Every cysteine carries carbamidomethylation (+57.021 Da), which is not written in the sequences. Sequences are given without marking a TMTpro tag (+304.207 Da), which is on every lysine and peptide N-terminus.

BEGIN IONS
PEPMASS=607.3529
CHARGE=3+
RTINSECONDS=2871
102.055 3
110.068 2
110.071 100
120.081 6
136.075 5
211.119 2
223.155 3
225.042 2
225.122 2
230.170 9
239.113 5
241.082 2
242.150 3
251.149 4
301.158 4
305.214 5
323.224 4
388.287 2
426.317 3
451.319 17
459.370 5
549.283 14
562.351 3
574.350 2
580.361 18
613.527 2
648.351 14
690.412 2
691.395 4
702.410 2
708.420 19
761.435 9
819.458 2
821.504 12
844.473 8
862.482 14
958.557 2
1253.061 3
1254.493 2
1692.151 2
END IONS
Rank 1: EDVITHLQEK, confident
Modifications: only the fixed ones; Calculated mass: 1819.0337 Da; Precursor mass error: +1.8 ppm; Bonds covered: 8 of 9; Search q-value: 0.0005
Fragment assignments: 102.055 = Imm-E | 110.071 = Imm-H | 211.119 = int(TH-CO) | 223.155 = int(HL-CO) | 239.113 = int(TH) | 242.150 = int(LQ) | 251.149 = int(HL) | 305.214 = cleaved tag | 451.319 = y1+ | 549.283 = b2+ | 562.351 = y2-H2O+ | 580.361 = y2+ | 648.351 = b3+ | 690.412 = y3-H2O+ | 691.395 = y3-NH3+ | 708.420 = y3+ | 761.435 = b4+ | 821.504 = y4+ | 844.473 = b5-H2O+ | 862.482 = b5+ | 958.557 = y5+

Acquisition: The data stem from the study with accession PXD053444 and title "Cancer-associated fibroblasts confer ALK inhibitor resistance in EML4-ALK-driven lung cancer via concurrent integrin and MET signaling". The specimen is from Homo sapiens. Digestion of the proteins employed trypsin. The measurements used Q Exactive as the mass spectrometer and HCD for fragmentation.